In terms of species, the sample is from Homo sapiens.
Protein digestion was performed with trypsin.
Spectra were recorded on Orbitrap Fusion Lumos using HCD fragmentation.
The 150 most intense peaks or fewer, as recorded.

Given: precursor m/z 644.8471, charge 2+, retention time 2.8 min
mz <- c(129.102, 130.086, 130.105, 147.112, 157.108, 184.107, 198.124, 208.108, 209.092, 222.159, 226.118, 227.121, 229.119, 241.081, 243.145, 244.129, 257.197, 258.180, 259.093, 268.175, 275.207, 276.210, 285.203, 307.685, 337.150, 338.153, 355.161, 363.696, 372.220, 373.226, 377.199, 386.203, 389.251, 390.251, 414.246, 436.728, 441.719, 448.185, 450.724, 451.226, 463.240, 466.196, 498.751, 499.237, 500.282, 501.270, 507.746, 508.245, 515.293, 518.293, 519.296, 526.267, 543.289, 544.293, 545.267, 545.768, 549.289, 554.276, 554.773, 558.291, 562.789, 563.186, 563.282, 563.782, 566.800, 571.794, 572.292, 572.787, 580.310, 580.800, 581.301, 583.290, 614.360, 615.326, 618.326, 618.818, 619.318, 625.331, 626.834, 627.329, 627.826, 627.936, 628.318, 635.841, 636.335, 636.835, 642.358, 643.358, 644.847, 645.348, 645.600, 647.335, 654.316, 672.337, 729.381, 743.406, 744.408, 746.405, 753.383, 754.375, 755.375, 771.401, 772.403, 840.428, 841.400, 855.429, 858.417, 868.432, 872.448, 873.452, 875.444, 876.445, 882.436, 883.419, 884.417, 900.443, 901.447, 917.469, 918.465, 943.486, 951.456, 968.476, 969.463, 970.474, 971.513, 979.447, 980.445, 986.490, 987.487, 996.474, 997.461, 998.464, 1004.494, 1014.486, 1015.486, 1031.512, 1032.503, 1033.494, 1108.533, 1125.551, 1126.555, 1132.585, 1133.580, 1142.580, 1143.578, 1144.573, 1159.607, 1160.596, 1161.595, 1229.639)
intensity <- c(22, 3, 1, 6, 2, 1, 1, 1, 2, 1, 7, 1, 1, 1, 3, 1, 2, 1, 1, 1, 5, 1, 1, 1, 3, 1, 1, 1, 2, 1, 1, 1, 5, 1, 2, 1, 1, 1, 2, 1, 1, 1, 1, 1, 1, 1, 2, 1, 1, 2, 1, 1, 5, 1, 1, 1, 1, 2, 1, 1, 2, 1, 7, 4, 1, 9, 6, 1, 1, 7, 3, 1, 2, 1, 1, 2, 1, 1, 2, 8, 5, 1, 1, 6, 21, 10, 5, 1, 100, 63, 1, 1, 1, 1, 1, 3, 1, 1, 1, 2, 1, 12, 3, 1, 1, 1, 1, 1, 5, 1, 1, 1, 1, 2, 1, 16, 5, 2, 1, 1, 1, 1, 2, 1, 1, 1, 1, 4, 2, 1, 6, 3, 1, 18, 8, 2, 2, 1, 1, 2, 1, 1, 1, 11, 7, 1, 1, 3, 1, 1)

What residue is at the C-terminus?
Lysine, symbol K.

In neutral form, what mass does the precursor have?
The expression (m/z − 1.00728) × 2 evaluates to 1287.680 Da.

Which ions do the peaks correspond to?
129.102,y1-H2O
130.086,y1-NH3
130.105,y1-H2O isotope
147.112,y1
229.119,int EV
241.081,int EE-H2O
243.145,int NK
257.197,y2-H2O
258.180,y2-NH3
259.093,int EE
268.175,b2-NH3
275.207,y2
276.210,y2 isotope
285.203,b2
372.220,y3-NH3
373.226,y3-NH3 isotope
377.199,b6-H2O^2+
386.203,b6^2+
389.251,y3
390.251,y3 isotope
414.246,b3
441.719,b7-H2O^2+
450.724,b7^2+
451.226,b7^2+ isotope
499.237,b8-NH3^2+
500.282,y4-H2O
501.270,y4-NH3
507.746,b8^2+
508.245,b8^2+ isotope
515.293,a4
518.293,y4
519.296,y4 isotope
526.267,b4-NH3
543.289,b4
544.293,b4 isotope
562.789,b9-H2O^2+
563.282,b9-NH3^2+
563.782,b9-NH3^2+ isotope
566.800,y9^2+
571.794,b9^2+
572.292,b9^2+ isotope
614.360,a5
625.331,b5-NH3
635.841,precursor-H2O^2+
636.335,precursor-NH3^2+
636.835,precursor-NH3^2+ isotope
642.358,b5
643.358,b5 isotope
644.847,precursor^2+
645.348,precursor^2+ isotope
647.335,y5
729.381,y6-NH3
743.406,a6
744.408,a6 isotope
746.405,y6
753.383,b6-H2O
754.375,b6-NH3
755.375,b6-NH3 isotope
771.401,b6
772.403,b6 isotope
858.417,y7-NH3
872.448,a7
873.452,a7 isotope
875.444,y7
876.445,y7 isotope
882.436,b7-H2O
883.419,b7-NH3
884.417,b7-NH3 isotope
900.443,b7
901.447,b7 isotope
986.490,a8
987.487,a8 isotope
996.474,b8-H2O
997.461,b8-NH3
998.464,b8-NH3 isotope
1004.494,y8
1014.486,b8
1015.486,b8 isotope
1125.551,b9-NH3
1126.555,b9-NH3 isotope
1132.585,y9
1133.580,y9 isotope
1142.580,b9
1143.578,b9 isotope
1144.573,b9 2nd isotope

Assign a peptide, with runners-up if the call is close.
RKEEVEENKK (confident, 99%)

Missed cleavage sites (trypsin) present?
The chain stayed uncut after R1, K2 and K9, which makes 3.